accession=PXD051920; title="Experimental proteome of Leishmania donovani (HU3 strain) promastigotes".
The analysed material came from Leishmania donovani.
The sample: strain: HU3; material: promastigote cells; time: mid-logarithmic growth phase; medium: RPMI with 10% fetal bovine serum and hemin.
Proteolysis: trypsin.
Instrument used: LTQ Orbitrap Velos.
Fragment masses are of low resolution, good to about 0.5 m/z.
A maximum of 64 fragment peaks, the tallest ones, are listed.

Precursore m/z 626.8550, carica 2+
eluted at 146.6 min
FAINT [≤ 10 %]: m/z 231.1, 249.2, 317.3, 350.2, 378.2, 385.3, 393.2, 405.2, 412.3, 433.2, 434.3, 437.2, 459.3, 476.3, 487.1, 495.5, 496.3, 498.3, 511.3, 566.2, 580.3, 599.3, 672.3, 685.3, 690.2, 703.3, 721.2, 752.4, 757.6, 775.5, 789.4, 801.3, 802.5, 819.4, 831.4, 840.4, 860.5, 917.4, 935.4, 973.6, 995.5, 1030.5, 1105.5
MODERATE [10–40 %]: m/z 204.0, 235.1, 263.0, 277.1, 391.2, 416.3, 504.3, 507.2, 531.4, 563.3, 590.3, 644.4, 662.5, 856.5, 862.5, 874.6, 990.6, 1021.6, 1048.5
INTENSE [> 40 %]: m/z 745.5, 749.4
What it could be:
- VYQLPAFSLSK (99%)
Mods: none
Mass error: +7.3 ppm
Backbone bonds with an ion: 5 of 10
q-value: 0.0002
Matched peaks: y7 at 749.4, b3 at 391.2, y9 at 990.6, y8 at 862.5, b4 at 504.3, a6 at 644.4, y5-H2O at 563.3, a2 at 235.1, b2 at 263.0, y4-H2O at 416.3, a4 at 476.3, y4 at 434.3, b6 at 672.3, b7 at 819.4, y9-NH3 at 973.6